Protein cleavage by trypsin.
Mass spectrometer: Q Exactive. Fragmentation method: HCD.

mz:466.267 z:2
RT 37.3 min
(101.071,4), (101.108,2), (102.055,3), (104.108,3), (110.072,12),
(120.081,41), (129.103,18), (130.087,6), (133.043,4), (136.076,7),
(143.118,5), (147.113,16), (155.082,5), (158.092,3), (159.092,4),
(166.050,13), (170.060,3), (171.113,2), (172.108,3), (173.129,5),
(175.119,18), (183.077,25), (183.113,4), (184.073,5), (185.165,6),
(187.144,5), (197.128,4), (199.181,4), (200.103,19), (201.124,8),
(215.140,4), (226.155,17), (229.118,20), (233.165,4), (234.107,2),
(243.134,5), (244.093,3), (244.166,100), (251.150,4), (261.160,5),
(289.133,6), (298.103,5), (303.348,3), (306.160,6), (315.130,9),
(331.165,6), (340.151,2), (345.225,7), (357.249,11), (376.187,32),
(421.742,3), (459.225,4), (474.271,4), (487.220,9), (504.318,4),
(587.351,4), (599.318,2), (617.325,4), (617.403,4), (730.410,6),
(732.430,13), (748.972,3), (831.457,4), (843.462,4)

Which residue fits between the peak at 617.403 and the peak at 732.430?
Gap 115.027: aspartate (D), residue mass 115.027.

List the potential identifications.
AQDLFIPK
ID confidence: very strong, 99%
Next best: -

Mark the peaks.
y1 (147.113), y2 (244.166), y3 (357.249), y4 (504.318), y5 (617.403), y6 (732.430), b2 (200.103), b3 (315.130), y1-H2O (129.103), y1-NH3 (130.087), y2-H2O (226.155), y7-NH3 (843.462), y7-H2O^2 (421.742), b2-NH3 (183.077), b3-NH3 (298.103), a2 (172.108), int DL-CO (201.124), int DL (229.118), int LF-CO (233.165), int QD (244.093), int LF (261.160), int DLF (376.187), Q immonium (101.071), K immonium (101.108), F immonium (120.081)

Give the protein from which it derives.
RRM domain-containing protein (BOX15_Mlig016750g3, A0A267E087), residues 680 to 687 (other genes whose proteins hold it: 1).

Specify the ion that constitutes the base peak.
It is y2 at m/z 244.166: the last 2 residues (PK), charge 1+.

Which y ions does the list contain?
y1, y2, y3, y4, y5 and y6.

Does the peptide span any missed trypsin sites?
Missed cleavages: none.